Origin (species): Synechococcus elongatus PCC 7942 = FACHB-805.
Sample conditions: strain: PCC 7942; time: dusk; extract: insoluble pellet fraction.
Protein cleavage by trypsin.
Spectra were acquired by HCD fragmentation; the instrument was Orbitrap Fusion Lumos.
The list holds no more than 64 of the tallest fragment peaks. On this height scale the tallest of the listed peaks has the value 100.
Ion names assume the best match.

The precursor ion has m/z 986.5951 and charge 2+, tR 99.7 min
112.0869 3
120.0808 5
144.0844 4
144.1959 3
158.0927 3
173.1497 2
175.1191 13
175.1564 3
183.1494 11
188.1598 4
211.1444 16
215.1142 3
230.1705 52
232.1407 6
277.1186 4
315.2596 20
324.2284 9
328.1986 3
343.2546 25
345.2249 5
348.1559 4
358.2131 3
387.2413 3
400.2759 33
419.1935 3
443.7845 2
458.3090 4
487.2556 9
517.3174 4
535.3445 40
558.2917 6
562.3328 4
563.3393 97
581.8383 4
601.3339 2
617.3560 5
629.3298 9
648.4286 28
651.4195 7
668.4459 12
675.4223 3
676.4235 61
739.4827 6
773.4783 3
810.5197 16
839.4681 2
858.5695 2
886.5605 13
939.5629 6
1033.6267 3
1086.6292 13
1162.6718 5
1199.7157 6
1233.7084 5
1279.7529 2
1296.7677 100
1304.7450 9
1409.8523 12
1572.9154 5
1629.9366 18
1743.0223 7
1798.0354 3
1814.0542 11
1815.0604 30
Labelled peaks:
1296.7677 → y12
563.3393 → b3
676.4235 → b4
230.1705 → cleaved tag
535.3445 → a3
400.2759 → b2
648.4286 → a4
343.2546 → b1
315.2596 → a1
1629.9366 → y15
211.1444 → int IP
810.5197 → y8
175.1191 → y1
886.5605 → b6
1086.6292 → y10
1409.8523 → y13
668.4459 → y6
183.1494 → int IP-CO
324.2284 → int IPI
1304.7450 → b10
629.3298 → int PIFEAA
487.2556 → int PIFE
651.4195 → y6-NH3
739.4827 → y7
939.5629 → y9
1199.7157 → y11
232.1407 → y2
558.2917 → int PIFEA
1233.7084 → b9
120.0808 → Imm-F
345.2249 → y3
1572.9154 → y14
1162.6718 → b8
277.1186 → int FE
348.1559 → int FEA
458.3090 → y4
358.2131 → int PIF
1033.6267 → b7
112.0869 → Imm-R-NH3
215.1142 → y2-NH3
328.1986 → y3-NH3
419.1935 → int FEAA
158.0927 → y1-NH3
773.4783 → b5
858.5695 → a6
1279.7529 → y12-NH3
Match: (+229.16)-LGYIPIFEAAPLIIGR
Certainty: confident
Calculated mass: 1971.1760 Da | Precursor error: -0.2 ppm | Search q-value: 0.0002 | Observed mass: 1971.176 Da | Order taken from the database: P11-L12